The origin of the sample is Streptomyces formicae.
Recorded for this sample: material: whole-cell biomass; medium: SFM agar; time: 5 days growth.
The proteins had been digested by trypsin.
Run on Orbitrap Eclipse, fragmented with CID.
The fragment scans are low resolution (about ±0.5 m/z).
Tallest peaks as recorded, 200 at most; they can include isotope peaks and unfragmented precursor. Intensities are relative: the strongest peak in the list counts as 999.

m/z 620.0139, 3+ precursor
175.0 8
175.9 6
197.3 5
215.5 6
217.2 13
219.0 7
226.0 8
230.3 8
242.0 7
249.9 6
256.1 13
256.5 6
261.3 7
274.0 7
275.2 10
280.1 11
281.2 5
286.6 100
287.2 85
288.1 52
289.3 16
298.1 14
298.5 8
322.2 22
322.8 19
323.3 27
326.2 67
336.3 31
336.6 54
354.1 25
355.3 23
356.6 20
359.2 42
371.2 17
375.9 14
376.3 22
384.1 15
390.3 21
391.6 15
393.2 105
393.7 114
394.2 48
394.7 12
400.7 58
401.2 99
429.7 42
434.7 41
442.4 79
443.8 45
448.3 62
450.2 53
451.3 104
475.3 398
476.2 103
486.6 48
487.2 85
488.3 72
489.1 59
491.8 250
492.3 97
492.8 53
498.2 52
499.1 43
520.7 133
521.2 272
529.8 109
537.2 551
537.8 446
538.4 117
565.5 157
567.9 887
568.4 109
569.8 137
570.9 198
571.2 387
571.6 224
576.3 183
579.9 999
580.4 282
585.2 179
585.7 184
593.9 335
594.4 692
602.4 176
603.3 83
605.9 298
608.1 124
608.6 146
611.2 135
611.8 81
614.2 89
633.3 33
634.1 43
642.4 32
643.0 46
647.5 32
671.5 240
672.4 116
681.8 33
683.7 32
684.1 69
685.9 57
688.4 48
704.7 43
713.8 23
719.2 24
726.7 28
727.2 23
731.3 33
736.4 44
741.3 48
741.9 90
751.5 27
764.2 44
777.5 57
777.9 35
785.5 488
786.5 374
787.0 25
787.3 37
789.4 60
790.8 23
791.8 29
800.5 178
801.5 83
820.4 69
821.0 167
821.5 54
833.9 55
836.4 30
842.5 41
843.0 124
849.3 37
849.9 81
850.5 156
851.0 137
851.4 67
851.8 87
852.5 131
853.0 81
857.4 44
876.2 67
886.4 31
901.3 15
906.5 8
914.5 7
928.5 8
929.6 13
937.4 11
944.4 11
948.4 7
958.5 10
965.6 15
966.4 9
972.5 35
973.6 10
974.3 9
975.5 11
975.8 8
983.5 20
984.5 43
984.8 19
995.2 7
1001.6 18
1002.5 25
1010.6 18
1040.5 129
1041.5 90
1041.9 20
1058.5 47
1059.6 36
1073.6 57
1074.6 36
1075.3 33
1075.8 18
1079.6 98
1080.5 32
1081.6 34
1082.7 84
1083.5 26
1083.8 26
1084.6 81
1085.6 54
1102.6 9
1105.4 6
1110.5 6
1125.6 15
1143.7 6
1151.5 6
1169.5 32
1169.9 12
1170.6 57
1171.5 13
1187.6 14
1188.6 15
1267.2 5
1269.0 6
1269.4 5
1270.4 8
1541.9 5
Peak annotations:
- y3+, 359.2
- b1+, 376.3
- y7++, 393.7
- y8++, 443.8
- b2+, 475.3
- b2+ isotope, 476.2
- b7++, 487.2
- y10++, 529.8
- b8++, 537.2
- y11++, 594.4
- precursor-H2O+++, 614.2
- b4+, 671.5
- b4+ isotope, 672.4
- y6+, 688.4
- y7+, 785.5
- b5+, 800.5
- b5+ isotope, 801.5
- b6+, 857.4
- y8+, 886.4
- b7+, 972.5
- b7+ isotope, 973.6
- y10+, 1058.5
- y10+ isotope, 1059.6
- b8+, 1073.6
- b8+ isotope, 1074.6
Candidate sequences:
1. [+304.2071]-AVPVEGDTPLSEALR, 0.99
PTMs: a TMTpro tag on the N-terminus; Precursor mass error: +1.6 ppm; Explained intensity: 23%; Backbone bonds with an ion: 9 of 14; Protein: Zn-dependent protease (KY5_1454c, A0A291Q4D7); Precursor neutral mass: 1857.020 Da; Order taken from the database: P3-V4, L10-E12, A13-R15